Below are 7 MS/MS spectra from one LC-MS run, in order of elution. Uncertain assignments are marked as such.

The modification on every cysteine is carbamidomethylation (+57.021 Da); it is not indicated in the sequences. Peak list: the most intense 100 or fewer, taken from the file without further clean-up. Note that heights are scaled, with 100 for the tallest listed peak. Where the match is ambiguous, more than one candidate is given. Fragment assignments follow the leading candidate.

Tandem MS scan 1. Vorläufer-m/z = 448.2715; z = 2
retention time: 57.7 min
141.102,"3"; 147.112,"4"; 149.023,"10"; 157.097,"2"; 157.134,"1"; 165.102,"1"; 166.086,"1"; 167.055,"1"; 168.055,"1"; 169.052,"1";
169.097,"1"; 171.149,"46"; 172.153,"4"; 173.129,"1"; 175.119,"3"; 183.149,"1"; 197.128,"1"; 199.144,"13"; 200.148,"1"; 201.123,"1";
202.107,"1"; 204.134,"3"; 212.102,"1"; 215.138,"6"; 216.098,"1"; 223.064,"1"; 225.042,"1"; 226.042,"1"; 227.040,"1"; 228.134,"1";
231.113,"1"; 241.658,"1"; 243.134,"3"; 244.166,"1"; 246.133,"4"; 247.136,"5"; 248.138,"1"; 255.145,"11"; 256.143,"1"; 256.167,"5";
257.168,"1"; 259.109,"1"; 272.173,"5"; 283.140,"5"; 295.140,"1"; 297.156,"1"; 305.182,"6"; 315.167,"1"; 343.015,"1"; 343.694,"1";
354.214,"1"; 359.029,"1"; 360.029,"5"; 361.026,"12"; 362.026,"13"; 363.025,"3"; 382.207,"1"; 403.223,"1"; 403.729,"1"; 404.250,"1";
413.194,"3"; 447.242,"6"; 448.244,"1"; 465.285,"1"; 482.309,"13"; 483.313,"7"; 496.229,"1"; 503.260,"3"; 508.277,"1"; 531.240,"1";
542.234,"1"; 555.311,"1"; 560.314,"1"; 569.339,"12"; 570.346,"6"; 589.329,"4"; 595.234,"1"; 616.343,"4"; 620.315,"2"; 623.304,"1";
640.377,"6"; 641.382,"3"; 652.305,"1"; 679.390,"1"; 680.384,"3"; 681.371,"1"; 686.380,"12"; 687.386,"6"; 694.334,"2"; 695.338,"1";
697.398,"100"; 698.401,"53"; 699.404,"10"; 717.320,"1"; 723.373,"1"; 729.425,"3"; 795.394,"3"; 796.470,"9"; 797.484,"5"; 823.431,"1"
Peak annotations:
175.12 → y1 +R
272.17 → y2 +P
482.31 → y4 +PL
241.66 → y4^2
569.34 → y5 +S
640.38 → y6 +A
697.40 → y7 +G
796.47 → y8 +V
199.14 → b2 +VV
256.17 → b3 +G
255.15 → y2-NH3
465.29 → y4-NH3
679.39 → y7-H2O
171.15 → a2
157.10 → int VG
216.10 → int GAS
228.13 → int VGA
315.17 → int VGAS
172.15 → a2+i
200.15 → b2+i
257.17 → b3+i
483.31 → y4+i
570.35 → y5+i
641.38 → y6+i
698.40 → y7+i
699.40 → y7+2i
Peptide candidates:
1. VVGASPLPR (0.99)
Elemental formula: C40H70N12O11
Precursor neutral mass: 894.528 Da

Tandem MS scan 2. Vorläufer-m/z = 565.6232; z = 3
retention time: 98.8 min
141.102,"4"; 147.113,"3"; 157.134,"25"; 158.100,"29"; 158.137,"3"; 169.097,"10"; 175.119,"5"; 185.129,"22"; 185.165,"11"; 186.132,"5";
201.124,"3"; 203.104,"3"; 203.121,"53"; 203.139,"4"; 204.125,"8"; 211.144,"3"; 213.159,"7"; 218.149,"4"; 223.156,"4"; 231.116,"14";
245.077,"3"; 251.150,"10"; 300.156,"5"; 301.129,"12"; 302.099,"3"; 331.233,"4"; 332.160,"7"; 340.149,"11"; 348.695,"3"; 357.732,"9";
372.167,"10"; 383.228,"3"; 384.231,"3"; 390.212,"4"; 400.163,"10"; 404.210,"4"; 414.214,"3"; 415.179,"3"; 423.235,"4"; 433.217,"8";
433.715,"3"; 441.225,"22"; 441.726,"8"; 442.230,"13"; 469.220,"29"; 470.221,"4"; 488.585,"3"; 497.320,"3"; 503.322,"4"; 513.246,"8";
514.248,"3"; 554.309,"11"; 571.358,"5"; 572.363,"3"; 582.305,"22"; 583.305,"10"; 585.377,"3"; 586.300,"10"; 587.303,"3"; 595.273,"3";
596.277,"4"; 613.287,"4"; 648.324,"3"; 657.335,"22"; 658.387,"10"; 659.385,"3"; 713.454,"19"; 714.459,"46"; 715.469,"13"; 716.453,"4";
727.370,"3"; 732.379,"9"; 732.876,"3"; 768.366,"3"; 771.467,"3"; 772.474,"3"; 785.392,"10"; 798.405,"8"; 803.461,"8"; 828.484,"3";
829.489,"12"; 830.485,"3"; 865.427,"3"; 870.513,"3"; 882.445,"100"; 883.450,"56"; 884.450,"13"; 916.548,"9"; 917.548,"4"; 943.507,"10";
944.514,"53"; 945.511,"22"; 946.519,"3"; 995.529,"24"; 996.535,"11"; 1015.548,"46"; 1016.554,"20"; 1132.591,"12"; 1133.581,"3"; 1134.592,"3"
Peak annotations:
175.12 → y1 +R
423.24 → y3 +TF
586.30 → y4 +Y
657.34 → y5 +A
785.39 → y6 +Q
882.45 → y7 +P
995.53 → y8 +L
1132.59 → y9 +H
648.32 → y10^2 +Y
732.38 → y12^2 +PA
488.59 → y12^3
231.12 → b2 +MV
768.37 → y6-NH3
865.43 → y7-NH3
433.22 → y7-NH3^2
203.12 → a2
332.16 → int PAY
372.17 → int AYH
414.21 → int YHL
469.22 → int PAYH
582.31 → int PAYHL
204.13 → a2+i
433.72 → y7-NH3^2+i
470.22 → int PAYH+i
583.31 → int PAYHL+i
587.30 → y4+i
732.88 → y12^2+i
883.45 → y7+i
884.45 → y7+2i
996.54 → y8+i
Peptide candidates:
1. MVPAYHLPQAYTFR with an M+1 precursor (0.99)
Elemental formula: C80H116N20O19S
Source protein: Long-chain-fatty-acid--CoA ligase (fadD, Q6MM42)
Taxon: Bdellovibrio bacteriovorus
Precursor neutral mass: 1693.848 Da (M+1 peak)

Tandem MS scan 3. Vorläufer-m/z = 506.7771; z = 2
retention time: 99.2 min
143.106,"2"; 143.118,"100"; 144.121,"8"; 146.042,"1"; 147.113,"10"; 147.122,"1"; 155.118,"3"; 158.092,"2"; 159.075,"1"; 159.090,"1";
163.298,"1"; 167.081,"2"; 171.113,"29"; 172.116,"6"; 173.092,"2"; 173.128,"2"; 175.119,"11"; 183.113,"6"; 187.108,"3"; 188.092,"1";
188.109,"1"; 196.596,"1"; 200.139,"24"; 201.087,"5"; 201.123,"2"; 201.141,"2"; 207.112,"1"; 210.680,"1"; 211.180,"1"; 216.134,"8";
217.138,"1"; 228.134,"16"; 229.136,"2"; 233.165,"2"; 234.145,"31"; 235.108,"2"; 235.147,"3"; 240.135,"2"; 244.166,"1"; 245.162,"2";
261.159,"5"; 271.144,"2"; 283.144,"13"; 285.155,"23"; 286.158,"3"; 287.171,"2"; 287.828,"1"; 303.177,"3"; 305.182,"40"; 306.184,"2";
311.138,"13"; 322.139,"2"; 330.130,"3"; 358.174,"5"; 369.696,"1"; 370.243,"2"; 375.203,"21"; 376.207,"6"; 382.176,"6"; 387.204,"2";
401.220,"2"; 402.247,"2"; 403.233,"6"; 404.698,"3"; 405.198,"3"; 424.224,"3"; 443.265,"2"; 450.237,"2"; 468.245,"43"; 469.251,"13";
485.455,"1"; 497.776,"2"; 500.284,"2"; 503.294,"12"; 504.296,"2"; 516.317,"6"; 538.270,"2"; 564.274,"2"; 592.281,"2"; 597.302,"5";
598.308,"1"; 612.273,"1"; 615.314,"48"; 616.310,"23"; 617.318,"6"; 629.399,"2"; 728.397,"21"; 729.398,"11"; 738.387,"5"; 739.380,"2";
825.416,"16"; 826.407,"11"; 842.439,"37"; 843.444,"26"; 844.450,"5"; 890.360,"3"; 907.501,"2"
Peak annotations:
147.11 → y1 +K
234.15 → y2 +S
305.18 → y3 +A
468.25 → y4 +Y
615.31 → y5 +F
728.40 → y6 +L
842.44 → y7 +N
171.11 → b2 +GL
285.16 → b3 +N
216.13 → y2-H2O
287.17 → y3-H2O
450.24 → y4-H2O
597.30 → y5-H2O
825.42 → y7-NH3
143.12 → a2
497.78 → prec-H2O^2
159.08 → int AS
200.14 → int LN-CO
207.11 → int YA-CO
228.13 → int LN
233.17 → int LF-CO
235.11 → int YA
261.16 → int LF
283.14 → int FY-CO
311.14 → int FY
322.14 → int YAS
375.20 → int NLF
382.18 → int FYA
424.22 → int LFY
538.27 → int NLFY
144.12 → a2+i
172.12 → b2+i
201.14 → int LN-CO+i
217.14 → y2-H2O+i
229.14 → int LN+i
235.15 → y2+i
286.16 → b3+i
306.18 → y3+i
376.21 → int NLF+i
469.25 → y4+i
598.31 → y5-H2O+i
729.40 → y6+i
843.44 → y7+i
844.45 → y7+2i
Peptide candidates:
1. GLNLFYASK (0.99)
Elemental formula: C48H73N11O13
Precursor neutral mass: 1011.540 Da

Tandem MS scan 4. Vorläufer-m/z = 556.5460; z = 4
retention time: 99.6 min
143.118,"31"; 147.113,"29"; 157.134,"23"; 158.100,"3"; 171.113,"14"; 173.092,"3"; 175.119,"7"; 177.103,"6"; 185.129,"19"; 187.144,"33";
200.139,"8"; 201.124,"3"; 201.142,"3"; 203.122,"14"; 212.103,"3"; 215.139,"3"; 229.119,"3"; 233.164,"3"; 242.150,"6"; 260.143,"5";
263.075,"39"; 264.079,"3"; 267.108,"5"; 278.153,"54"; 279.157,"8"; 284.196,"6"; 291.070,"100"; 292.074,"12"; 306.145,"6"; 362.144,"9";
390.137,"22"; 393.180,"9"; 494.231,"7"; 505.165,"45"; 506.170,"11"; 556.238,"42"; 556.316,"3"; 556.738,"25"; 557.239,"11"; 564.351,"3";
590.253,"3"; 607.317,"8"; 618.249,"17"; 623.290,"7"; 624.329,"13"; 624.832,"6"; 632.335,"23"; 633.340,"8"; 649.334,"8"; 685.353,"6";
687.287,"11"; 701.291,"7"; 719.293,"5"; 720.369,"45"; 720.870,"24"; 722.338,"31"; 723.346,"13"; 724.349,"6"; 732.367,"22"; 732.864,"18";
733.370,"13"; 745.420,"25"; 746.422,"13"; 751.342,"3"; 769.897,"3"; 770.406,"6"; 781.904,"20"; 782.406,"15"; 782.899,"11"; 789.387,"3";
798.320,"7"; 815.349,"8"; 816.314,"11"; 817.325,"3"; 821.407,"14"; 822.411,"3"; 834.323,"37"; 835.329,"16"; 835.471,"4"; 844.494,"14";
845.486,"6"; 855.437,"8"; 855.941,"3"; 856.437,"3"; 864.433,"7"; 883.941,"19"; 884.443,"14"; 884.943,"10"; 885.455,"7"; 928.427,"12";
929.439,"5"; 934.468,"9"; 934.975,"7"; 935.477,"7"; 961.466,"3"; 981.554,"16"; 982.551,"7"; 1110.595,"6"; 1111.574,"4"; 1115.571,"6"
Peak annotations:
175.12 → y1 +R
632.34 → y5
745.42 → y6 +I
844.49 → y7 +V
981.55 → y8 +H
1110.60 → y9 +E
624.33 → y10^2 +H
732.37 → y12^2 +SE
781.90 → y13^2 +V
855.44 → y14^2 +F
883.94 → y15^2 +G
934.47 → y16^2 +T
171.11 → b2 +GL
284.20 → b3 +L
961.47 → y17-NH3^2
143.12 → a2
306.15 → int TGF
624.83 → y10^2+i
633.34 → y5+i
732.86 → y12^2+i
733.37 → y12^2+2i
746.42 → y6+i
782.41 → y13^2+i
855.94 → y14^2+i
856.44 → y14^2+2i
884.44 → y15^2+i
884.94 → y15^2+2i
934.98 → y16^2+i
935.48 → y16^2+2i
982.55 → y8+i
Peptide candidates:
1. GLLATGFVSEHEHVISEQLR with an M+1 precursor (0.99)
Elemental formula: C98H156N28O31
Source protein: Inositol-1-monophosphatase (B9G79_02775, A0A1Z3N521)
Taxon: Bdellovibrio bacteriovorus
Precursor neutral mass: 2222.155 Da (M+1 peak)

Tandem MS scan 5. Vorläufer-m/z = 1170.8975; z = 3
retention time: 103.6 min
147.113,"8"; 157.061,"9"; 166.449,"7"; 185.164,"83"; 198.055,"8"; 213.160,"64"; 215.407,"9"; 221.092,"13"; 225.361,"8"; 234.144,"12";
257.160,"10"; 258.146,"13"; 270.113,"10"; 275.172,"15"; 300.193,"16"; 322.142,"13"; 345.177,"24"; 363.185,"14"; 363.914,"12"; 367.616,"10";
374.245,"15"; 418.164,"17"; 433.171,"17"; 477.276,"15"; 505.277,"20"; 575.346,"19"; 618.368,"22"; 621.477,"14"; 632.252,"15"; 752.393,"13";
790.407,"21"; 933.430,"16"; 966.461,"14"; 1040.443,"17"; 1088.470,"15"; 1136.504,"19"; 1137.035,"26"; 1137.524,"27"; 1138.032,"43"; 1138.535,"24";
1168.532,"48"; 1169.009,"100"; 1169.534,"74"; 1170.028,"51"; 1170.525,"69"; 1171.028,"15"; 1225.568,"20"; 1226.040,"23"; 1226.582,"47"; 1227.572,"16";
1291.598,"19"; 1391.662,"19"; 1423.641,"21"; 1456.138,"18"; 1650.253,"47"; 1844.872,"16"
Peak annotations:
147.11 → y1 +K
275.17 → y2 +Q
374.25 → y3 +V
505.28 → y4 +M
618.37 → y5 +I
790.41 → y7 +GD
1225.57 → y11
1844.87 → y17
1136.50 → y21^2
213.16 → b2 +IV
300.19 → b3 +S
257.16 → y2-H2O
258.15 → y2-NH3
185.16 → a2
345.18 → int TGSV
1226.58 → y11+i
Peptide candidates:
1. IVSSGGEVTVATHPSGWQM(+15.99)TGSVGSQYGDIMVQK with an M+1 precursor (0.65)
2. IVSSGGEVTVATHPSGWQM(+15.99)TGSVGSQ(+0.98)YGDIMVQK (0.15)
Source protein: Lipoprotein (Bd2870, Q6MJB1)
Taxon: Bdellovibrio bacteriovorus
Precursor neutral mass: 3509.671 Da (M+1 peak)

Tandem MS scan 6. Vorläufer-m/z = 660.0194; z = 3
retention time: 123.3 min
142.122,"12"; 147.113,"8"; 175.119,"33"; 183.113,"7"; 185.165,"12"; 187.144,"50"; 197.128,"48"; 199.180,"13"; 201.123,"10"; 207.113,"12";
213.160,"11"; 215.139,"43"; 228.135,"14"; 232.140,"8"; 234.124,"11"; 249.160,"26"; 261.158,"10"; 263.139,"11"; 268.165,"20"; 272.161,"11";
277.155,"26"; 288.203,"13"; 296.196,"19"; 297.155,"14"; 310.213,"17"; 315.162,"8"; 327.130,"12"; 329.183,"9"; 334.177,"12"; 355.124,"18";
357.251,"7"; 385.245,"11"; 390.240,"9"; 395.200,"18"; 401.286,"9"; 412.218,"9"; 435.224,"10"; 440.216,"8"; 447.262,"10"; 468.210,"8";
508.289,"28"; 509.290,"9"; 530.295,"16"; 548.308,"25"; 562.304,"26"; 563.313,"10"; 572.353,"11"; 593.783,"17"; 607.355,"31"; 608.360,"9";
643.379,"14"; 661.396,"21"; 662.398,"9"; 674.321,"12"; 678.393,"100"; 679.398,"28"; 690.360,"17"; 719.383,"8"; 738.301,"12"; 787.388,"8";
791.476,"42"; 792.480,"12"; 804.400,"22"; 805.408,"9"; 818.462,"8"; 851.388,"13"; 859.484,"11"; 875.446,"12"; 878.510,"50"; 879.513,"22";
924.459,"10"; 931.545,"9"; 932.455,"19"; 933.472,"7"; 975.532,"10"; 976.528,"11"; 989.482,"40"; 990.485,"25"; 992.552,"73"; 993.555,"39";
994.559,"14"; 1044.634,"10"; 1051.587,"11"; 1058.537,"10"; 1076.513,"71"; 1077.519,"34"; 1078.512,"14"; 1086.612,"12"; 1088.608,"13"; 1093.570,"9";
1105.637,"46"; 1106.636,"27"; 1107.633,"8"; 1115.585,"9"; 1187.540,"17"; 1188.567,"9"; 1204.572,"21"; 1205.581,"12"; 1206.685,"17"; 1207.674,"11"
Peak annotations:
175.12 → y1 +R
288.20 → y2 +I
401.29 → y3 +L
690.36 → y5 +Q(+0.98)C
804.40 → y6 +N
875.45 → y7 +A
932.46 → y8 +G
989.48 → y9 +G
1076.51 → y10 +S
1204.57 → y11 +Q
215.14 → b2 +IT
385.25 → b4 +AV
548.31 → b5 +Y
1187.54 → y11-NH3
593.78 → y11-H2O^2
197.13 → b2-H2O
268.17 → b3-H2O
530.30 → b5-H2O
643.38 → b6-H2O
187.14 → a2
357.25 → a4
272.16 → int TAV
329.18 → int IQS
334.18 → int AVY
390.24 → int YLI
435.22 → int TAVY
447.26 → int AVYL
805.41 → y6+i
990.49 → y9+i
1077.52 → y10+i
1205.58 → y11+i
Peptide candidates:
1. ITAVYLIQSGGANQ(+0.98)CLIR (0.90)
Elemental formula: C86H144N24O27S
Source protein: Cyclic nucleotide-binding domain-containing protein (B9G79_04845, A0A1Z3N652)
Taxon: Bdellovibrio bacteriovorus
Precursor neutral mass: 1977.036 Da

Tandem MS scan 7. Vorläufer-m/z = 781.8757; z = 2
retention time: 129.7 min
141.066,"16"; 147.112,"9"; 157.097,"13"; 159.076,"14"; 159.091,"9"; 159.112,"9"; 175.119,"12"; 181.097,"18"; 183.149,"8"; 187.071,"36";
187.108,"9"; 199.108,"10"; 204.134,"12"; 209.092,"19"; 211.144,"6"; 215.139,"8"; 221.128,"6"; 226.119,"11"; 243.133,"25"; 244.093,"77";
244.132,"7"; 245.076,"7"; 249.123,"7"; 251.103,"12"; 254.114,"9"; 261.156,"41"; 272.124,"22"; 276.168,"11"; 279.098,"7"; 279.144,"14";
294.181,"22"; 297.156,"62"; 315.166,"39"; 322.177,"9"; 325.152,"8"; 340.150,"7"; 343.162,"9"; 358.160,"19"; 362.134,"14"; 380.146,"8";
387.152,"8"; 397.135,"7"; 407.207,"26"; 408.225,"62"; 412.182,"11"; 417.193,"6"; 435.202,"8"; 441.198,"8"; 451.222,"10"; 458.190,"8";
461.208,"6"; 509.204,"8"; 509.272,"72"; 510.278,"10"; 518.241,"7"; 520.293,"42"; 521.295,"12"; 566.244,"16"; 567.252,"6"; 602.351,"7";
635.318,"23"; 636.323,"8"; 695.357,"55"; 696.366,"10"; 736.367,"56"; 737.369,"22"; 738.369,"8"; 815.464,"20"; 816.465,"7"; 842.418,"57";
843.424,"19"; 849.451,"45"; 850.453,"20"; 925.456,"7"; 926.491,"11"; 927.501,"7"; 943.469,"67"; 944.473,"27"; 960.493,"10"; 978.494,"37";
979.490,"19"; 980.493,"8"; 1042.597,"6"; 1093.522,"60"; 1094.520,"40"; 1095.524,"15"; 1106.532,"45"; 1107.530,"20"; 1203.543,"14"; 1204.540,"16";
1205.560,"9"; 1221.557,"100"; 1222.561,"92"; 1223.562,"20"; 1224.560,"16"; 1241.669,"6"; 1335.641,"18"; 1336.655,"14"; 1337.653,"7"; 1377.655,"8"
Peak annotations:
175.12 → y1 +R
276.17 → y2 +T
407.21 → y3 +M
520.29 → y4 +I
635.32 → y5 +D
736.37 → y6 +T
849.45 → y7 +L
978.49 → y8 +E
1093.52 → y9 +D
1335.64 → y11 +LE
960.49 → y8-H2O
1204.54 → y10-H2O
209.09 → b2-H2O
322.18 → b3-H2O
451.22 → b4-H2O
566.24 → b5-H2O
199.11 → a2
340.15 → int LED-H2O
358.16 → int LED
461.21 → int TDIM
521.30 → y4+i
567.25 → b5-H2O+i
636.32 → y5+i
737.37 → y6+i
738.37 → y6+2i
850.45 → y7+i
979.49 → y8+i
980.49 → y8+2i
1094.52 → y9+i
1095.52 → y9+2i
1336.66 → y11+i
1337.65 → y11+2i
Peptide candidates:
1. EPLEDELTDIMTR with an M+1 precursor (0.65)
2. EPLEDELTDLMTR with an M+1 precursor (0.30)
Precursor neutral mass: 1561.737 Da (M+1 peak)

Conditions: Recorded for this sample: organism: Bdellovibrio bacteriovorus; material: cells; extract: whole cell extract; method: Q Exactive, HCD, 120 min gradient. The enzyme used for digestion was trypsin. Note that fragmentation was by HCD.